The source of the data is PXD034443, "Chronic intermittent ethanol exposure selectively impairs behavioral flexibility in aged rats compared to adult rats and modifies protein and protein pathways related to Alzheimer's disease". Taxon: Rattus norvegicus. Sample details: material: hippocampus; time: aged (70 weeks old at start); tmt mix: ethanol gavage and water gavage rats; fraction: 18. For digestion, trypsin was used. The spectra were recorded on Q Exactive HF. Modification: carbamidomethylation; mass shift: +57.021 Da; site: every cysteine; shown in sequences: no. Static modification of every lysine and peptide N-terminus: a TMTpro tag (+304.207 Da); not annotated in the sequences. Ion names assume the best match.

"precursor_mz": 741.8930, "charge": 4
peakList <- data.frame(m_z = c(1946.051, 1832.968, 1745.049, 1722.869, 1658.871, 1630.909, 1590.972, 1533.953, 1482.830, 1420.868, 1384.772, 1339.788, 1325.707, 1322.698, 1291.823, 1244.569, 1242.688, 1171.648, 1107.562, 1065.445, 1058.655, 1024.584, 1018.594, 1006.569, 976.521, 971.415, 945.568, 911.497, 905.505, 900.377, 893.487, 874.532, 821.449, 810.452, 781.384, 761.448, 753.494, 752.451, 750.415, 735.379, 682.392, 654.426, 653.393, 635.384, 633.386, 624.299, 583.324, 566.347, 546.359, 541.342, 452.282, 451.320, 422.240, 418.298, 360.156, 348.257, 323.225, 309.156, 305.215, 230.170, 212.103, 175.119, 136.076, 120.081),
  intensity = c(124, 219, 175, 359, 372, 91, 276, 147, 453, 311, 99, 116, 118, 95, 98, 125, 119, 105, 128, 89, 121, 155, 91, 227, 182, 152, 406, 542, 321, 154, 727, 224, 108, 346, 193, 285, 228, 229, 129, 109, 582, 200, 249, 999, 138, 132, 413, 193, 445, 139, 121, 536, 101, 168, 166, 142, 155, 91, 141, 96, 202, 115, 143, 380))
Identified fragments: y1 +K at 451.32, y2 +W(+15.99) at 653.39, y12 at 1722.87, b1 +F at 452.28, b2 +M at 583.32, b3 +V at 682.39, b4 +Q at 810.45, b5 +T at 911.50, b6 +I at 1024.58, b7 +F at 1171.65, b8 +A at 1242.69, y2-H2O at 635.38, y12-CH4SO at 1658.87, b5-H2O at 893.49, b6-H2O at 1006.57, internal PPN at 309.16, internal PPNI at 422.24, internal PPNISD at 624.30, imm F at 120.08, tag ion at 305.22
Sequences that fit: {"FMVQTIFAPPNISDM(+15.99)EAVW(+15.99)K": "favoured", "FMVQTIFAPP(+15.99)NISDMEAVW(+15.99)K": "outside chance", "FMVQTIFAP(+15.99)PNISDMEAVW(+15.99)K": "outside chance"}
The peaks do not settle the modification site.
Source protein: Vesicle-associated membrane protein-associated protein A (Vapa, Q9Z270)
Protein's organism: Rattus norvegicus